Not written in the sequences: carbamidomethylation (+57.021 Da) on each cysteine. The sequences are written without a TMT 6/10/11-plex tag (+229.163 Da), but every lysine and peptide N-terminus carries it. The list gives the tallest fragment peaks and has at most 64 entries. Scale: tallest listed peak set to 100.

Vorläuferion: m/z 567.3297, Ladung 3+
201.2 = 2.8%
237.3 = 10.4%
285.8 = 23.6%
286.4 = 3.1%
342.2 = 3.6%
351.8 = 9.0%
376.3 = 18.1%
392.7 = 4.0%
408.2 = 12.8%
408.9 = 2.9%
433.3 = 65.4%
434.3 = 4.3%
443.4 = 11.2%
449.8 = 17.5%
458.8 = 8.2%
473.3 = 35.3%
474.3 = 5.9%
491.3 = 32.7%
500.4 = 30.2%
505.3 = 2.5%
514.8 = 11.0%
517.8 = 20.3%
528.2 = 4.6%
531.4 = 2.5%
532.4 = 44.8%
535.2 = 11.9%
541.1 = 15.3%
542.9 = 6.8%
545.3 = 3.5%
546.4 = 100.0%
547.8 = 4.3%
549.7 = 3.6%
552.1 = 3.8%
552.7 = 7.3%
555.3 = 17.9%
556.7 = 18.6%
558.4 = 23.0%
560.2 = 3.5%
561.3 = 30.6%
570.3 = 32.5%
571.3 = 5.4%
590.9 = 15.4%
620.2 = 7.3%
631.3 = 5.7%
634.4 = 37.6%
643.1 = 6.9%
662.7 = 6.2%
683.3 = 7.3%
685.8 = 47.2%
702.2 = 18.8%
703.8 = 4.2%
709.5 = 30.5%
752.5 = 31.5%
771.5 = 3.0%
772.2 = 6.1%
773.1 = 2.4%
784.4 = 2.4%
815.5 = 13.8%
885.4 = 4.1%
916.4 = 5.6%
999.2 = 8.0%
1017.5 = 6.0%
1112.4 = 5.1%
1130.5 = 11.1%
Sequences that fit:
1. SANEAITTLHGK (near certain)
Mods: only the fixed ones
Calculated monoisotopic mass: 1698.9670 Da
Precursor mass error: +0.1 ppm
Intensity explained: 36%
Bond coverage: 8 of 11
Protein: RNA-binding protein 45 (Rbm45, Q8BHN5)
Taxon: Mus musculus
Measured neutral mass: 1698.967 Da
Ions assigned: y2 (433.3); b10(2+) (634.4); y3 (570.3); precursor-18(3+) (561.3); y3(2+) (285.8); b5 (702.2); y1 (376.3); b7-18(2+) (449.8); y9-18(2+) (590.9); b6 (815.5); b6(2+) (408.2); y8(2+) (535.2); y6(2+) (443.4); b7(2+) (458.8); b8 (1017.5); b4 (631.3); b7 (916.4); y3 M+1 (571.3); y6 (885.4); y5(2+) (392.7); y5 (784.4)

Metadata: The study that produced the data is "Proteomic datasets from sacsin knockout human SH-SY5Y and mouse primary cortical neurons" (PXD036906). The sample under study is from Mus musculus. Proteolysis was carried out with trypsin. The technique used to fragment the peptides was CID. Low-resolution MS/MS; allow 0.5 m/z on fragment masses.